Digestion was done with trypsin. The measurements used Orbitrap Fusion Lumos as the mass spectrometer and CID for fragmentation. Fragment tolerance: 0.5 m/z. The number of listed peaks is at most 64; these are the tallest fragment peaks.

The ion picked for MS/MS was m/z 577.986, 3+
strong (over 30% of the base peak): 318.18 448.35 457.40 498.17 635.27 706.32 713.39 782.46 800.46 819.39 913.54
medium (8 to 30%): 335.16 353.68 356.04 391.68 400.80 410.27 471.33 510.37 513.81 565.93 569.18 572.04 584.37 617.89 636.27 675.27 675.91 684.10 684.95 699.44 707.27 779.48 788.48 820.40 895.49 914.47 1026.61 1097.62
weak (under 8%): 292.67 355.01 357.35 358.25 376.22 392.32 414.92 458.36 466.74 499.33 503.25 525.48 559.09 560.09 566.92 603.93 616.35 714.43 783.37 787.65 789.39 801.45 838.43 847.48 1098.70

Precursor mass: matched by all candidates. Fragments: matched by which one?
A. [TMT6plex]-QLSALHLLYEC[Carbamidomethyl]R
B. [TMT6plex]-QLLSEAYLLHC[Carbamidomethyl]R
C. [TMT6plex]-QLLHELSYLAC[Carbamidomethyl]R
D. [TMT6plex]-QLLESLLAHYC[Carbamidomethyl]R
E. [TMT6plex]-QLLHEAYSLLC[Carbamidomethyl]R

D fits best. The b and y ion matches total 6 for A, 9 for B, 7 for C, 21 for D and 7 for E.

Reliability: high
Interpreted peaks:
| m/z | ion |
|---|---|
| 706.32 | y5 |
| 635.27 | y4 |
| 498.17 | y3 |
| 913.54 | b6 |
| 819.39 | y6 |
| 800.46 | b5 |
| 782.46 | b5-18 |
| 448.35 | b6-18^2 |
| 457.40 | b6^2 |
| 713.39 | b4 |
| 471.33 | b2 |
| 510.37 | y8^2 |
| 617.89 | b9^2 |
| 1097.62 | b8 |
| 410.27 | y6^2 |
| 353.68 | y5^2 |
| 584.37 | b3 |
| 636.27 | y4 isotope |
| 1026.61 | b7 |
| 707.27 | y5 isotope |
| 895.49 | b6-18 |
| 335.16 | y2 |
| 699.44 | b10^2 |
| 572.04 | prec-18^3 |
| 914.47 | b6 isotope |
| 513.81 | b7^2 |
| 565.93 | y9-18^2 |
| 779.48 | b11^2 |
| 820.40 | y6 isotope |
| 801.45 | b5 isotope |
| 466.74 | y7^2 |
| 499.33 | y3 isotope |
| 714.43 | b4 isotope |
| 358.25 | b1 |
| 1098.70 | b8 isotope |